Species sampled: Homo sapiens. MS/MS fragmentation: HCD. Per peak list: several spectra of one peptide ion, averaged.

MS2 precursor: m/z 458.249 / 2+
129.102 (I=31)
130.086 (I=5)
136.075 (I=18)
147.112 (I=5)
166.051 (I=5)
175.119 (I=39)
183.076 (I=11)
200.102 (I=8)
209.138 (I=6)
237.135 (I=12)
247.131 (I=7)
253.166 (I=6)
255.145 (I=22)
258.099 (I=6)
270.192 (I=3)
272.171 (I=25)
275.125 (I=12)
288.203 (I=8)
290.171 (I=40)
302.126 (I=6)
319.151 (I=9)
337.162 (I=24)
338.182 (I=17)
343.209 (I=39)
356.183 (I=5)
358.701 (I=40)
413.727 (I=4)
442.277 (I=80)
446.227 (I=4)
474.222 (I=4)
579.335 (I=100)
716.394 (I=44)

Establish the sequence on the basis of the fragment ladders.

With m/z 458.249 and charge 2+, the precursor has a neutral mass of 914.483 Da.

Starting from water plus a proton (19.018), the y series reads from the C-terminus:
y1 175.119: +156.101 = R
y2 272.171: +97.052 = P
y3 343.209: +71.038 = A
y4 442.277: +99.068 = V
y5 579.335: +137.058 = H
y6 716.394: +137.059 = H
Delta (MH+ - last y): 199.10 = maybe A + Q; order not shown

b ladder (N-terminus first), start = proton (1.007):
b2 200.102: +199.095 = maybe A + Q; order not shown
b3 337.162: +137.060 = H
b4 474.222: +137.060 = H

Result: {199.095}HHVAPR, incomplete where a mass is shown.

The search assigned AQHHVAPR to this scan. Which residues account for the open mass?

- AQ: calculated 199.096, observed 199.095
Peptide mass: 914.483 Da (calculated).

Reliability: 0.99
Ion assignments: {"579.335": "y5", "442.277": "y4", "716.394": "y6", "358.701": "y6++", "290.171": "y5++", "343.209": "y3", "175.119": "y1", "272.171": "y2", "337.162": "b3", "255.145": "y2-NH3", "275.125": "int. HH", "237.135": "int. HV", "183.076": "b2-NH3", "319.151": "b3-H2O", "200.102": "b2", "247.131": "int. HH-CO", "209.138": "int. HV-CO", "446.227": "a4", "474.222": "b4"}